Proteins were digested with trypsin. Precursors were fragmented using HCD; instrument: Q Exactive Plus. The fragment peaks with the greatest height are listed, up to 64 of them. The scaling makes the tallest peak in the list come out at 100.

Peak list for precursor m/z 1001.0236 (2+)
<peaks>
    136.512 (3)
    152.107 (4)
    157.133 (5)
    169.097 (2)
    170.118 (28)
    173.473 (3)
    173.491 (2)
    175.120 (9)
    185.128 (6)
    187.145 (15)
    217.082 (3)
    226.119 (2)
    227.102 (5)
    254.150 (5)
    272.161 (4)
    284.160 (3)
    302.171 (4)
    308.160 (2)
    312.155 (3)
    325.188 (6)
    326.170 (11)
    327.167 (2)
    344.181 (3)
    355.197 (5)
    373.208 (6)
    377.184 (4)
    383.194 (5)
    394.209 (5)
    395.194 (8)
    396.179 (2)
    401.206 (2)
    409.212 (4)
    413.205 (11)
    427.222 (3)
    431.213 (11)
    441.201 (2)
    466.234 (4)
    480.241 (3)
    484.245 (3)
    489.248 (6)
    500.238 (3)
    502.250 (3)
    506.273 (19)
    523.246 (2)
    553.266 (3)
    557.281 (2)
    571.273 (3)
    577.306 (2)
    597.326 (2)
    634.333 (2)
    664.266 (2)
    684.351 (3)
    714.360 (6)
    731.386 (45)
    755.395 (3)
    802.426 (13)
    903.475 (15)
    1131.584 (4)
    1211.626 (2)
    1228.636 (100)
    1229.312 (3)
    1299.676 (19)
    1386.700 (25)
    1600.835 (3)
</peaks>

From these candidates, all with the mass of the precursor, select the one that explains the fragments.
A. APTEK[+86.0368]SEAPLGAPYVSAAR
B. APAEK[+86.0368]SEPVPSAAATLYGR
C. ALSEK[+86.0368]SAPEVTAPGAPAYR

(C)
b and y ions matched in the spectrum: 2 for A, 2 for B and 16 for C.

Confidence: probable
Marked peaks:
175.120 y(1)
506.273 y(4)
577.306 y(5)
634.333 y(6)
731.386 y(7)
802.426 y(8)
903.475 y(9)
1131.584 y(11)
1228.636 y(12)
1299.676 y(13)
1386.700 y(14)
1600.835 y(15)
185.128 b(2)
272.161 b(3)
401.206 b(4)
684.351 b(13)++
489.248 y(4)-NH3
714.360 y(7)-NH3
254.150 b(3)-H2O
383.194 b(4)-H2O
597.326 b(5)-H2O
755.395 b(7)-H2O
157.133 a(2)
373.208 a(4)
169.097 internal AP
217.082 internal SE
226.119 internal APG
227.102 internal PE
284.160 internal K[+86.0368]S-H2O
302.171 internal K[+86.0368]S
308.160 internal PEV-H2O
326.170 internal PEV
327.167 internal TAPG
344.181 internal EK[+86.0368]
394.209 internal PGAPA
413.205 internal SEK[+86.0368]-H2O
427.222 internal PEVT
431.213 internal SEK[+86.0368]
502.250 internal EK[+86.0368]SA